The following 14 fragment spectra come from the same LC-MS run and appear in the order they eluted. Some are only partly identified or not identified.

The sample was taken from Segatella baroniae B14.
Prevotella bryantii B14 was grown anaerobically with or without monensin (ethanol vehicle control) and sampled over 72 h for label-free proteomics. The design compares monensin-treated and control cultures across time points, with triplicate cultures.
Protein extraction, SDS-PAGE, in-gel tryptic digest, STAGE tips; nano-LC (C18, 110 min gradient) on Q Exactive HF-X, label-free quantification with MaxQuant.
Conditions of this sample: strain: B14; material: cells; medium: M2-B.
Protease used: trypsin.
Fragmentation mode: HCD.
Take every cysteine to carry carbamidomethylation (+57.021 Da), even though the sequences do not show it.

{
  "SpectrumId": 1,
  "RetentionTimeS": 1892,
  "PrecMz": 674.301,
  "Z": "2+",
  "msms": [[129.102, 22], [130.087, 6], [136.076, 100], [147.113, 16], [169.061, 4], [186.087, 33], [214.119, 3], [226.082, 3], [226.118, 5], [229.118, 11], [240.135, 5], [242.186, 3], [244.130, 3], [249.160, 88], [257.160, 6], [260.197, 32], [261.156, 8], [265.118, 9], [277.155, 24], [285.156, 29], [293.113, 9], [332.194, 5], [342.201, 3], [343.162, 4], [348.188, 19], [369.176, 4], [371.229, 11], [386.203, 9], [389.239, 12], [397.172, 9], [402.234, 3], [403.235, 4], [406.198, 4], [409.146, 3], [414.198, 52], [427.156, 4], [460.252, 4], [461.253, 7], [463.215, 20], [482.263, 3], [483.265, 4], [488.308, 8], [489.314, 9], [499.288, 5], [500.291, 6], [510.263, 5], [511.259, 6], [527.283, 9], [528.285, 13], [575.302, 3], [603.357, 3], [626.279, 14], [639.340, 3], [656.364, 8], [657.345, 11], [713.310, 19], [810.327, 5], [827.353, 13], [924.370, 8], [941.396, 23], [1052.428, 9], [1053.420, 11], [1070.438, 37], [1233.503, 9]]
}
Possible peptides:
  LYENNSYDSNK isolated at M+1 99%
Organism: Segatella baroniae
Order not shown by the fragments: none
Matched peaks: y(1) = 147.113, y(2) = 261.156, y(3) = 348.188, y(4) = 463.215, y(5) = 626.279, y(6) = 713.310, y(7) = 827.353, y(8) = 941.396, y(9) = 1070.438, y(10) = 1233.503, b(2) = 277.155, b(3) = 406.198, y(1)-H2O = 129.102, y(1)-NH3 = 130.087, y(2)-NH3 = 244.130, y(7)-NH3 = 810.327, y(8)-NH3 = 924.370, y(9)-H2O = 1052.428, y(9)-NH3 = 1053.420, a(2) = 249.160, internal YE-CO = 265.118, internal YE = 293.113, Imm-Y = 136.076

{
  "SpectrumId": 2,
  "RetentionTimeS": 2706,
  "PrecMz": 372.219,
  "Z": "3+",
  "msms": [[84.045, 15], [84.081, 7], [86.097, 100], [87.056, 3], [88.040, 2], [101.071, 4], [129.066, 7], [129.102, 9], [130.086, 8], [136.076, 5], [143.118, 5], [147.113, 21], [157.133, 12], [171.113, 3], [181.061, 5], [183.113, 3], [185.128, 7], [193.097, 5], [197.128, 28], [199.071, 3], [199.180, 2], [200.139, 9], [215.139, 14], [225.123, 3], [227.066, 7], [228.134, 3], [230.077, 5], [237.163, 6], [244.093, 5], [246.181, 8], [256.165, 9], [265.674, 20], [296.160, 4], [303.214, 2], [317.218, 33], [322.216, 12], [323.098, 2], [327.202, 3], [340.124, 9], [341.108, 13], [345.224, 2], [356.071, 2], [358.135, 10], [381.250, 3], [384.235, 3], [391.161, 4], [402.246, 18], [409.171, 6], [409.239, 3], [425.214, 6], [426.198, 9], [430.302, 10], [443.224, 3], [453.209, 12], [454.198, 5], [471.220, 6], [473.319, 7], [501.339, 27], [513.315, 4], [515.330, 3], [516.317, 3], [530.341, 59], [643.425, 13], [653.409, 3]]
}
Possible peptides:
  QDNILGGIRK isolated at M+1 99%
Organism: Segatella baroniae
Order not shown by the fragments: Q1-D2, G7-I8
Matched peaks: y(1) = 147.113, y(2) = 303.214, y(4) = 473.319, y(4)^2+ = 237.163, y(5) = 530.341, y(5)^2+ = 265.674, y(6) = 643.425, y(6)^2+ = 322.216, b(2) = 244.093, b(3) = 358.135, b(4) = 471.220, y(1)-H2O = 129.102, y(1)-NH3 = 130.086, y(3)-NH3^2+ = 200.139, y(5)-NH3 = 513.315, b(2)-NH3 = 227.066, b(3)-H2O = 340.124, b(3)-NH3 = 341.108, b(4)-H2O = 453.209, a(1) = 101.071, a(4) = 443.224, internal LG-CO = 143.118, internal LG = 171.113, internal NI = 228.134, internal DN = 230.077, internal GGIR = 384.235, Imm-Q-NH3 = 84.045, Imm-K-NH3 = 84.081, Imm-L/I = 86.097, Imm-N = 87.056, Imm-D = 88.040

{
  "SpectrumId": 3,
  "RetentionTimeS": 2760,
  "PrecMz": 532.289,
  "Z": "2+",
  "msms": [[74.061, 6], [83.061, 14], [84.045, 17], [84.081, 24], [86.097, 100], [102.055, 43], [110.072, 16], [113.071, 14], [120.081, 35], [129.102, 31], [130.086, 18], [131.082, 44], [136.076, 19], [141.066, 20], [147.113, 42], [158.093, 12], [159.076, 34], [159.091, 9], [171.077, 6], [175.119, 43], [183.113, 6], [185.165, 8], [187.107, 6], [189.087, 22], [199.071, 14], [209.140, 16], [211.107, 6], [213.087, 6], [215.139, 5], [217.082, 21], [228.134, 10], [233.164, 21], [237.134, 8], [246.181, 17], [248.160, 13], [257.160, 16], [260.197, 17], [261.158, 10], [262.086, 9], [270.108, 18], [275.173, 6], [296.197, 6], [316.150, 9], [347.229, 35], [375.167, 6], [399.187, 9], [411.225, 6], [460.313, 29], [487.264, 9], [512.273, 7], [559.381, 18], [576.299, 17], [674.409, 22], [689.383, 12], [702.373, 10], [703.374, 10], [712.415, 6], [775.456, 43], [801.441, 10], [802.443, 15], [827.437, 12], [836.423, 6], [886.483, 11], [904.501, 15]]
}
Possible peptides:
  ASETDVLTVK isolated at M+1 99%
Organism: Segatella baroniae
Order not shown by the fragments: A1-S2
Matched peaks: y(1) = 147.113, y(2) = 246.181, y(3) = 347.229, y(4) = 460.313, y(5) = 559.381, y(6) = 674.409, y(7) = 775.456, y(8) = 904.501, b(2) = 159.076, y(1)-H2O = 129.102, y(1)-NH3 = 130.086, y(8)-H2O = 886.483, y(9)-H2O^2+ = 487.264, b(2)-H2O = 141.066, b(3)-H2O = 270.108, a(2) = 131.082, internal SE-CO = 189.087, internal SE-H2O = 199.071, internal LT = 215.139, internal SE = 217.082, internal TDV = 316.150, Imm-T = 74.061, Imm-E-H2O = 84.045, Imm-K-NH3 = 84.081, Imm-L/I = 86.097, Imm-E = 102.055

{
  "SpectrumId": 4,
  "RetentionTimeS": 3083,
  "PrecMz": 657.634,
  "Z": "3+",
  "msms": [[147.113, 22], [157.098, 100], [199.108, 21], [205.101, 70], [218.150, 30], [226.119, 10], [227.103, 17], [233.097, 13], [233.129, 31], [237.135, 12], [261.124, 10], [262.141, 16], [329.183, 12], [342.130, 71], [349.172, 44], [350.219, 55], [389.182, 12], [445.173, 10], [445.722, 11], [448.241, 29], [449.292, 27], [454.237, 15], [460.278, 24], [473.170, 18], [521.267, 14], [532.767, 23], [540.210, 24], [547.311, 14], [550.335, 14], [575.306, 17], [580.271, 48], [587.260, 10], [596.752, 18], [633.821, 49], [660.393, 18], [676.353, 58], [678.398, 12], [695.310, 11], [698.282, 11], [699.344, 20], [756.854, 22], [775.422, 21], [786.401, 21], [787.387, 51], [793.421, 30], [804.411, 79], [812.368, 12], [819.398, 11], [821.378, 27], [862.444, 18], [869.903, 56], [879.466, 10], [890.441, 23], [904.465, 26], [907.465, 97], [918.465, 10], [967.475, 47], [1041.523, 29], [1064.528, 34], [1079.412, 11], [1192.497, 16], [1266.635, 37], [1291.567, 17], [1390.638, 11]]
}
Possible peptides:
  TMPEDMPQHEDIVVSDK 99%
Organism: Segatella baroniae
Termini: one end was not made by the enzyme
Order not shown by the fragments: T1-M2, P7-Q8
Matched peaks: y(1) = 147.113, y(2) = 262.141, y(3) = 349.172, y(4) = 448.241, y(5) = 547.311, y(6) = 660.393, y(7) = 775.422, y(8) = 904.465, y(9) = 1041.523, y(9)^2+ = 521.267, y(11) = 1266.635, y(11)^2+ = 633.821, y(12)^2+ = 699.344, y(13)^2+ = 756.854, y(14)^2+ = 821.378, y(15)^2+ = 869.903, y(15)^3+ = 580.271, b(2) = 233.097, y(14)-H2O^2+ = 812.368, a(2) = 205.101, internal PED = 342.130, internal MPED = 473.170, internal PEDMPQ = 698.282

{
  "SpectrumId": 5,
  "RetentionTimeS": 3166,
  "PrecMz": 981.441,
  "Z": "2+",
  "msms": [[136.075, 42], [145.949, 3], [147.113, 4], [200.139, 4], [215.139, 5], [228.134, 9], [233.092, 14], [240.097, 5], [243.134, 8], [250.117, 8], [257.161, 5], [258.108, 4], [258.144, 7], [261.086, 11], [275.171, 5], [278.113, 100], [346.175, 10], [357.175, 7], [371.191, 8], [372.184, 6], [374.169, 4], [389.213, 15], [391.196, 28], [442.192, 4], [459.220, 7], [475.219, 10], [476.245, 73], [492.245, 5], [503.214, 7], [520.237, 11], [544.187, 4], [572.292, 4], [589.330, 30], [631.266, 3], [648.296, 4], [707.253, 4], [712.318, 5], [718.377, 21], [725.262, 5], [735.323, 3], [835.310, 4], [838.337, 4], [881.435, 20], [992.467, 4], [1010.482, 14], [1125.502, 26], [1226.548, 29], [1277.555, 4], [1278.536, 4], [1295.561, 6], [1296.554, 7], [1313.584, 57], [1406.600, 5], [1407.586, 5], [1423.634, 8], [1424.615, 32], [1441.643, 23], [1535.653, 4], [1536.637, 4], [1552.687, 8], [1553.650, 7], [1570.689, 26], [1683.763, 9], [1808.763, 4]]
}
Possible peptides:
  YNLEQSTDEYEISNQK isolated at M+1 99%
Organism: Segatella baroniae
Order not shown by the fragments: Y1-N2
Matched peaks: y(1) = 147.113, y(2) = 275.171, y(3) = 389.213, y(4) = 476.245, y(5) = 589.330, y(6) = 718.377, y(7) = 881.435, y(8) = 1010.482, y(9) = 1125.502, y(10) = 1226.548, y(11) = 1313.584, y(12) = 1441.643, y(13) = 1570.689, y(14) = 1683.763, b(2) = 278.113, b(3) = 391.196, b(4) = 520.237, b(5) = 648.296, b(6) = 735.323, y(2)-H2O = 257.161, y(2)-NH3 = 258.144, y(3)-NH3 = 372.184, y(4)-NH3 = 459.220, y(8)-H2O = 992.467, y(11)-H2O = 1295.561, y(11)-NH3 = 1296.554, y(12)-H2O = 1423.634, y(12)-NH3 = 1424.615, y(12)-H2O^2+ = 712.318, y(13)-H2O = 1552.687, y(13)-NH3 = 1553.650, b(2)-NH3 = 261.086, b(3)-NH3 = 374.169, b(4)-NH3 = 503.214, b(5)-NH3 = 631.266, a(2) = 250.117, a(4) = 492.245, internal NL-CO = 200.139, internal LE-CO = 215.139, internal NL = 228.134, internal EQ-H2O = 240.097, internal LE = 243.134, internal EQ = 258.108, internal NLE = 357.175, internal LEQ = 371.191, Imm-Y = 136.075

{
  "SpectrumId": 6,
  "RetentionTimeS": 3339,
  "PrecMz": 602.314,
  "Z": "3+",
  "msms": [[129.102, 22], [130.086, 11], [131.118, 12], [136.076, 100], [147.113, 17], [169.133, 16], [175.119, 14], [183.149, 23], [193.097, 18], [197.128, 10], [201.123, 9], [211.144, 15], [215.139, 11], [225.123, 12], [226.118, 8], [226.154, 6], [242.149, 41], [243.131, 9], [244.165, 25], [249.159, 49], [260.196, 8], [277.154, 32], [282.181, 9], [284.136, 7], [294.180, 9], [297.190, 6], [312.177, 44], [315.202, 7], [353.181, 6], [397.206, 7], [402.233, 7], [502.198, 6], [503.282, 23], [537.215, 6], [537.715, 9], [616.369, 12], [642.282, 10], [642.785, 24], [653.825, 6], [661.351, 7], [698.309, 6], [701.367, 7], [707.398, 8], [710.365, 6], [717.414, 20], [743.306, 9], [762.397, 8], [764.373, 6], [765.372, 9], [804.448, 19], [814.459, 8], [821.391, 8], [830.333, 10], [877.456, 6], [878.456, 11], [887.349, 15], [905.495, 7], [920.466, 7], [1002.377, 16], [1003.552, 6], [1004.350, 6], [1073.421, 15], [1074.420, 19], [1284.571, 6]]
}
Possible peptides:
  IQLQMNGNTSTLTSAPK isolated at M+1 95%
Organism: Segatella baroniae
Order not shown by the fragments: I1-Q2, L3-N8
Matched peaks: y(1) = 147.113, y(2) = 244.165, y(3) = 315.202, y(4) = 402.233, y(5) = 503.282, y(6) = 616.369, y(7) = 717.414, y(8) = 804.448, y(9) = 905.495, b(2) = 242.149, y(1)-H2O = 129.102, y(1)-NH3 = 130.086, y(2)-H2O = 226.154, y(3)-H2O = 297.190, b(2)-NH3 = 225.123, b(6)-H2O = 710.365

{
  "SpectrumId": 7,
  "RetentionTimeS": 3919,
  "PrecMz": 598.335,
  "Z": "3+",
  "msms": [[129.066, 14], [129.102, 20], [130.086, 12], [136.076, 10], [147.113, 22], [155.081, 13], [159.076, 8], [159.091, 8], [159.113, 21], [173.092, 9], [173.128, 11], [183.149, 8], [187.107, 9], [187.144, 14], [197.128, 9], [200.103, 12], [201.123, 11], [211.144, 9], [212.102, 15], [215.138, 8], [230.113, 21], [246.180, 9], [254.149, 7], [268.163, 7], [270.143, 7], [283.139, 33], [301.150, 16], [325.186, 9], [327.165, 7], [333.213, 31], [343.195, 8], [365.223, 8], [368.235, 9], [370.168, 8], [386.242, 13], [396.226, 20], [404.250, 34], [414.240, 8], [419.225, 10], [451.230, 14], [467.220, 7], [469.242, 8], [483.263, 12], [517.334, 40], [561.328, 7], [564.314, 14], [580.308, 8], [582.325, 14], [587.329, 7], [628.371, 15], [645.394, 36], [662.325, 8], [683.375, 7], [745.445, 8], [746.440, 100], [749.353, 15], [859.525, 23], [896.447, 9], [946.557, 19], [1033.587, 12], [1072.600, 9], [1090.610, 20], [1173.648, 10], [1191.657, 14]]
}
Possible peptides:
  AGATISVTGSSLTQIASVK isolated at M+2 99%
Organism: Segatella baroniae
Order not shown by the fragments: A1-G2, I5-V7
Matched peaks: y(1) = 147.113, y(2) = 246.180, y(3) = 333.213, y(4) = 404.250, y(5) = 517.334, y(6) = 645.394, y(7) = 746.440, y(8) = 859.525, y(9) = 946.557, y(10) = 1033.587, y(11) = 1090.610, y(12) = 1191.657, b(2) = 129.066, b(3) = 200.103, b(4) = 301.150, y(1)-H2O = 129.102, y(1)-NH3 = 130.086, y(4)-H2O = 386.242, y(6)-NH3 = 628.371, y(11)-H2O = 1072.600, y(12)-H2O = 1173.648, y(12)-H2O^2+ = 587.329, b(4)-H2O = 283.139, b(5)-H2O = 396.226, b(7)-H2O = 582.325, b(8)-H2O = 683.375, internal AT-H2O = 155.081, internal TG = 159.076, internal SV-CO = 159.113, internal AT = 173.092, internal IS-CO = 173.128, internal SV = 187.107, internal TI-CO = 187.144, internal TI-H2O = 197.128, internal IS = 201.123, internal TQ-H2O = 212.102, internal TI = 215.138, internal TQ = 230.113, internal LTQ-H2O = 325.186, internal LTQ = 343.195

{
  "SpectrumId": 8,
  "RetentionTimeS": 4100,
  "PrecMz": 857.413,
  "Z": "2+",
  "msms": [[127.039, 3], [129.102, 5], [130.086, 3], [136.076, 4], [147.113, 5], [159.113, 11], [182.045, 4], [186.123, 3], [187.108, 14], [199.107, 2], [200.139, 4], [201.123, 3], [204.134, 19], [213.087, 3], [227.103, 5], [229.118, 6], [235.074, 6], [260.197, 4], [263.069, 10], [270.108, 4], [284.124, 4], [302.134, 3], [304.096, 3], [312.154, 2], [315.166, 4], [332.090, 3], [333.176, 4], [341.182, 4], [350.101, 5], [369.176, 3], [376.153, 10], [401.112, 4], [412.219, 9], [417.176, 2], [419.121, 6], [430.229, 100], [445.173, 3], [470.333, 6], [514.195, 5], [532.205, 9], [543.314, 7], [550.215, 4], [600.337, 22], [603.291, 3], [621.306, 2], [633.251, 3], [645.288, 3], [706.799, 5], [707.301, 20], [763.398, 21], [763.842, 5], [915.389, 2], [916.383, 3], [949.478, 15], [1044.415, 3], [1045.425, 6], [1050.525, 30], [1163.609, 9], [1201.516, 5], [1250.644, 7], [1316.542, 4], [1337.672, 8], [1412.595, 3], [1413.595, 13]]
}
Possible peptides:
  IDM(+15.99)SSITWYGLPEGK isolated at M+1 99%
Organism: Segatella baroniae
Order not shown by the fragments: I1-D2
Matched peaks: y(1) = 147.113, y(2) = 204.134, y(3) = 333.176, y(4) = 430.229, y(5) = 543.314, y(6) = 600.337, y(7) = 763.398, y(8) = 949.478, y(9) = 1050.525, y(10) = 1163.609, y(11) = 1250.644, y(12) = 1337.672, b(2) = 229.118, b(3) = 376.153, b(5) = 550.215, y(1)-H2O = 129.102, y(1)-NH3 = 130.086, y(2)-H2O = 186.123, y(2)-NH3 = 187.108, y(3)-H2O = 315.166, y(4)-H2O = 412.219, b(3)-CH4SO = 312.154, b(4)-H2O = 445.173, b(5)-H2O = 532.205, b(6)-H2O = 645.288, a(2) = 201.123, internal PE-CO = 199.107, internal PE = 227.103, internal M(+15.99)S = 235.074, internal DM(+15.99) = 263.069, internal PEG = 284.124, internal DM(+15.99)S-H2O = 332.090, internal DM(+15.99)S = 350.101, Imm-Y = 136.076

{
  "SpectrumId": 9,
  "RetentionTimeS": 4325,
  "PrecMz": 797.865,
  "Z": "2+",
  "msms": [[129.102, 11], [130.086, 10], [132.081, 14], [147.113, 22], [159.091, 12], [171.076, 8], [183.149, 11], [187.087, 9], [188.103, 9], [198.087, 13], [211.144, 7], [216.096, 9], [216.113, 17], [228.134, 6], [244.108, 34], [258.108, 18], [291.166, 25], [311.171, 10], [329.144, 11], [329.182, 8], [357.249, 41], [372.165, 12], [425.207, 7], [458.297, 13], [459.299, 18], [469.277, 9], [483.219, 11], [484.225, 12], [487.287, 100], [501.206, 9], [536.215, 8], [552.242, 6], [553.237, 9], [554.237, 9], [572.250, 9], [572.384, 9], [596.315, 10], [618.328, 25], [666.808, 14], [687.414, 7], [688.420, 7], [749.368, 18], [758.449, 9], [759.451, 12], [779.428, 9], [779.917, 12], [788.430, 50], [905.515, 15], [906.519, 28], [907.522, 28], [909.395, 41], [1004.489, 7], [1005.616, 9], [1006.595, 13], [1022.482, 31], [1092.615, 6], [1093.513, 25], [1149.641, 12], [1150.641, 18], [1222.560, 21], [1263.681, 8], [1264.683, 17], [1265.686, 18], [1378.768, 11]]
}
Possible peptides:
  GWQEALCMMPVGSK isolated at M+1 99%
Organism: Segatella baroniae
Order not shown by the fragments: G1-W2, P10-V11, G12-S13
Matched peaks: y(1) = 147.113, y(3) = 291.166, y(5) = 487.287, y(6) = 618.328, y(7) = 749.368, y(8) = 909.395, y(9) = 1022.482, y(10) = 1093.513, y(11) = 1222.560, b(2) = 244.108, b(3) = 372.165, b(4) = 501.206, b(5) = 572.250, y(1)-H2O = 129.102, y(1)-NH3 = 130.086, y(5)-H2O = 469.277, y(12)-H2O^2+ = 666.808, b(5)-H2O = 554.237, a(2) = 216.113, internal QE = 258.108, internal QEA = 329.144, Imm-W = 159.091

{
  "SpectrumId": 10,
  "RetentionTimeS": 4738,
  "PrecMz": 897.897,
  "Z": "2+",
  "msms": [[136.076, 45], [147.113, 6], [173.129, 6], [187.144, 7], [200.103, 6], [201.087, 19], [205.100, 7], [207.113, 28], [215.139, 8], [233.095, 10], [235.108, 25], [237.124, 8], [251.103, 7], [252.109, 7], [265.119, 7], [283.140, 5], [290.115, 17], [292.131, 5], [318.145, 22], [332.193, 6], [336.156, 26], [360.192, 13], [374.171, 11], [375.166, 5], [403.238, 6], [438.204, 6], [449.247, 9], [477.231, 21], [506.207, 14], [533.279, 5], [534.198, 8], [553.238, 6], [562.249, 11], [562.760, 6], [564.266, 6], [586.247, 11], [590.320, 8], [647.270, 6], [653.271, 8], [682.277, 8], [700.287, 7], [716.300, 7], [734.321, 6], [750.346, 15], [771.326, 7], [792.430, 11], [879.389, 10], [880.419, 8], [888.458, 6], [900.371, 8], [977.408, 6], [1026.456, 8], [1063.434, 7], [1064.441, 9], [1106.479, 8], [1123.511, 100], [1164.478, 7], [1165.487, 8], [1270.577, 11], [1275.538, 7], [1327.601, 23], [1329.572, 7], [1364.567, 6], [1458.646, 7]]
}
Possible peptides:
  SFTMGFPFECISNEK isolated at M+1 99%
Organism: Segatella baroniae
Order not shown by the fragments: S1-F2, S12-E14
Matched peaks: y(1) = 147.113, y(4) = 477.231, y(5) = 590.320, y(6) = 750.346, y(7) = 879.389, y(8) = 1026.456, y(9) = 1123.511, y(10) = 1270.577, y(11) = 1327.601, y(12) = 1458.646, b(2) = 235.108, b(3) = 336.156, y(9)-NH3 = 1106.479, b(3)-H2O = 318.145, b(5)-H2O = 506.207, b(6)-H2O = 653.271, a(2) = 207.113, internal TM-CO = 205.100, internal TM = 233.095, internal TMG = 290.115, internal PFE = 374.171, internal PFEC = 534.198, internal PFECIS = 734.321

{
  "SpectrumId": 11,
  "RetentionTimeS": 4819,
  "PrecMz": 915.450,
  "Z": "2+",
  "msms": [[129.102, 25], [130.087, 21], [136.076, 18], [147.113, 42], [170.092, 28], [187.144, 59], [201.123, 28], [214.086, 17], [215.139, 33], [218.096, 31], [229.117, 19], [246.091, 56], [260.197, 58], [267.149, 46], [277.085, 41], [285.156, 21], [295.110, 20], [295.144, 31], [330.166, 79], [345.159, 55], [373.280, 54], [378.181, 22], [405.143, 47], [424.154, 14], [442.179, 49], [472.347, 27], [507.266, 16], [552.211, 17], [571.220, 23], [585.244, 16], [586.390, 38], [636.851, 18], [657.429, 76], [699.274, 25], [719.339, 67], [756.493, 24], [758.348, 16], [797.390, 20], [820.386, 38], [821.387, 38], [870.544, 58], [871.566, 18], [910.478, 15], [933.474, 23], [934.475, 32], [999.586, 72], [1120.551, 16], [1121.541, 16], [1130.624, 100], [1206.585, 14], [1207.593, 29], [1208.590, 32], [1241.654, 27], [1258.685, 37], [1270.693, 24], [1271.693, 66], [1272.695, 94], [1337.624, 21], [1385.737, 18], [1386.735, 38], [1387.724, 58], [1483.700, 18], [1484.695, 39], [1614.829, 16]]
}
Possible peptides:
  FFM(+15.99)EQMENVANVILK isolated at M+1 99%
Organism: Segatella baroniae
Order not shown by the fragments: none
Matched peaks: y(1) = 147.113, y(2) = 260.197, y(3) = 373.280, y(4) = 472.347, y(5) = 586.390, y(6) = 657.429, y(7) = 756.493, y(8) = 870.544, y(9) = 999.586, y(10) = 1130.624, y(11) = 1258.685, y(12) = 1387.724, b(2) = 295.144, b(3) = 442.179, b(4) = 571.220, b(5) = 699.274, y(1)-H2O = 129.102, y(1)-NH3 = 130.087, y(11)-NH3 = 1241.654, b(3)-CH4SO = 378.181, a(2) = 267.149, internal NVA = 285.156, internal M(+15.99)EQ = 405.143, internal FM(+15.99)E = 424.154, internal FM(+15.99)EQ = 552.211

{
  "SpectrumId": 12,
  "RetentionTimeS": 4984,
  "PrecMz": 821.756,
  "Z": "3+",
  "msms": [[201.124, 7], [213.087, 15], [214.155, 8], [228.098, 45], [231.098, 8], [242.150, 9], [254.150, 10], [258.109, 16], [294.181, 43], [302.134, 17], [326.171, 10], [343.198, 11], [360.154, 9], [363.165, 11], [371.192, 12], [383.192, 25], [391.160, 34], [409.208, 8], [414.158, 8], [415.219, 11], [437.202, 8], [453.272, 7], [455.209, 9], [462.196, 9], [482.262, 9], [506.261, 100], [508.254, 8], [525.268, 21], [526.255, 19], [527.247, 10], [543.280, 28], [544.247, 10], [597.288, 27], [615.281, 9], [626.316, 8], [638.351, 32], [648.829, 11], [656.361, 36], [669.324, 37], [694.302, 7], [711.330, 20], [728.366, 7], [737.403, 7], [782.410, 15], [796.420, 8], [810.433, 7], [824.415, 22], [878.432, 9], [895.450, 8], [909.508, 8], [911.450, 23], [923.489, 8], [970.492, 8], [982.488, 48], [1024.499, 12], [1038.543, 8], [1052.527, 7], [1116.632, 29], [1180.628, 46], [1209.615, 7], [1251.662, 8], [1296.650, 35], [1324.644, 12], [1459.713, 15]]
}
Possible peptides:
  QLTEAIPGVEVDNLAELYPDFK isolated at M+2 99%
Organism: Segatella baroniae
Order not shown by the fragments: Q1-L2, E4-A5, P7-G8, N13-L14, F21-K22
Matched peaks: y(2) = 294.181, y(3) = 409.208, y(4) = 506.261, y(5) = 669.324, y(6) = 782.410, y(7) = 911.450, y(8) = 982.488, y(10) = 1209.615, y(11) = 1324.644, b(2) = 242.150, b(3) = 343.198, b(5) = 543.280, b(6) = 656.361, b(8) = 810.433, b(9) = 909.508, b(10) = 1038.543, y(6)-NH3^2+ = 383.192, b(3)-NH3 = 326.171, b(4)-NH3 = 455.209, b(5)-H2O = 525.268, b(5)-NH3 = 526.255, b(6)-H2O = 638.351, a(2) = 214.155, internal PD = 213.087, internal TE = 231.098, internal PGV = 254.150, internal TEA = 302.134, internal PDF = 360.154, internal LTEA = 415.219, internal PGVEV = 482.262, internal PGVEVD = 597.288

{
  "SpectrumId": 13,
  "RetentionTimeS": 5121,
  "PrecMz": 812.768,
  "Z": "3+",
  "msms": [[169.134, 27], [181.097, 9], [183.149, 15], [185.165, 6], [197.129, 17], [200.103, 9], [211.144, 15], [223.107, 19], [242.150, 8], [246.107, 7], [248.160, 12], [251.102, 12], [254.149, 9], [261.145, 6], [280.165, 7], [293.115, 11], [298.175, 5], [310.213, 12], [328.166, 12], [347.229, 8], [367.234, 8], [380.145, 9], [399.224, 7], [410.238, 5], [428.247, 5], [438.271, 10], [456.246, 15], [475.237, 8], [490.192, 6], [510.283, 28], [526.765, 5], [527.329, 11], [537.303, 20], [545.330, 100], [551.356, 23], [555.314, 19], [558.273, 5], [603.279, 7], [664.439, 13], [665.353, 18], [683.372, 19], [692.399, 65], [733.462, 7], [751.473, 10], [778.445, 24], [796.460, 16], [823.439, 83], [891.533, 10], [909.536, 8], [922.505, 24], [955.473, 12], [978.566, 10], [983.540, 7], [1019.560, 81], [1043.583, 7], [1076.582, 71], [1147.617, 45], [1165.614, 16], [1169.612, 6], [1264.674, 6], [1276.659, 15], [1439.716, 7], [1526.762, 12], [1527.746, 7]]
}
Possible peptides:
  SGTPLVGAIISYEAGPVMFPTVTK isolated at M+1 99%
Organism: Segatella baroniae
Order not shown by the fragments: S1-T3, P4-L5, G7-A8, P20-T21, T23-K24
Matched peaks: y(2) = 248.160, y(3) = 347.229, y(5) = 545.330, y(6) = 692.399, y(7) = 823.439, y(8) = 922.505, y(9) = 1019.560, y(9)^2+ = 510.283, y(10) = 1076.582, y(11) = 1147.617, y(12) = 1276.659, y(13) = 1439.716, y(14) = 1526.762, b(3) = 246.107, b(5) = 456.246, b(6) = 555.314, b(8) = 683.372, b(9) = 796.460, b(10) = 909.536, b(6)-H2O = 537.303, b(9)-H2O = 778.445, b(10)-H2O = 891.533, b(11)-H2O = 978.566, a(5) = 428.247, internal PV-CO = 169.134, internal PL-CO = 183.149, internal PV = 197.129, internal PL = 211.144, internal SY-CO = 223.107, internal GAI = 242.150, internal SY = 251.102, internal GPV = 254.149, internal PTV-H2O = 280.165, internal YE = 293.115, internal PTV = 298.175, internal PLV = 310.213, internal PVM = 328.166, internal PLVG = 367.234, internal SYE = 380.145, internal PTVT = 399.224, internal PLVGA = 438.271, internal PVMF = 475.237, internal PLVGAI = 551.356

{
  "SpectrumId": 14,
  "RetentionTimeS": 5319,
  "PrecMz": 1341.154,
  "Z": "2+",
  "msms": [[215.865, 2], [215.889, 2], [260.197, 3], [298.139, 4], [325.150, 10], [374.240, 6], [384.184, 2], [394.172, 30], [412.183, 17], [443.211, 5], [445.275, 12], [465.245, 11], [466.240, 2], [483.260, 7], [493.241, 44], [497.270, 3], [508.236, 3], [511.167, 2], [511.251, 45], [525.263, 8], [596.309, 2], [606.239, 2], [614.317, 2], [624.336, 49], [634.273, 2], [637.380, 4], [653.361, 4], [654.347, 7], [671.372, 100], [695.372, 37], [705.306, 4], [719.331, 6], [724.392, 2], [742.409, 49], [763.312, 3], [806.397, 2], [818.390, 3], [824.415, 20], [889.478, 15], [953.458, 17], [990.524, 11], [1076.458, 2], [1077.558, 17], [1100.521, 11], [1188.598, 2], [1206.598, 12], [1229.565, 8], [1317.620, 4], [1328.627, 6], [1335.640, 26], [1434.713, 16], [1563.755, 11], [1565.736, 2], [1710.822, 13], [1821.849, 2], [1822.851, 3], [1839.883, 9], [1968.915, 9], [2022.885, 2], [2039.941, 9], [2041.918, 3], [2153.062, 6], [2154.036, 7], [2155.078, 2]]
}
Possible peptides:
  Q(+0.98)VNSVLAEEFEVEESTFAPEANLK 60%
  QVNSVLAEEFEVEESTFAPEANLK isolated at M+1 25%
The extra dalton could be deamidation or an isotope peak.
Organism: Segatella baroniae
Matched peaks for the first candidate: y(2) = 260.197, y(3) = 374.240, y(4) = 445.275, y(6) = 671.372, y(7) = 742.409, y(8) = 889.478, y(9) = 990.524, y(10) = 1077.558, y(11) = 1206.598, y(12) = 1335.640, y(13) = 1434.713, y(14) = 1563.755, y(15) = 1710.822, y(17) = 1968.915, y(18) = 2039.941, y(6)-H2O = 653.361, y(6)-NH3 = 654.347, y(7)-H2O = 724.392, y(11)-H2O = 1188.598, y(12)-H2O = 1317.620, y(16)-H2O = 1821.849, y(16)-NH3 = 1822.851, b(3)-H2O = 325.150, b(4)-H2O = 412.183, b(5)-H2O = 511.251, b(6)-H2O = 624.336, b(7)-H2O = 695.372, b(8)-H2O = 824.415, b(9)-H2O = 953.458, b(10)-H2O = 1100.521, b(11)-H2O = 1229.565, b(12)-H2O = 1328.627, internal APE = 298.139, internal LAEE = 443.211, internal PEANL = 525.263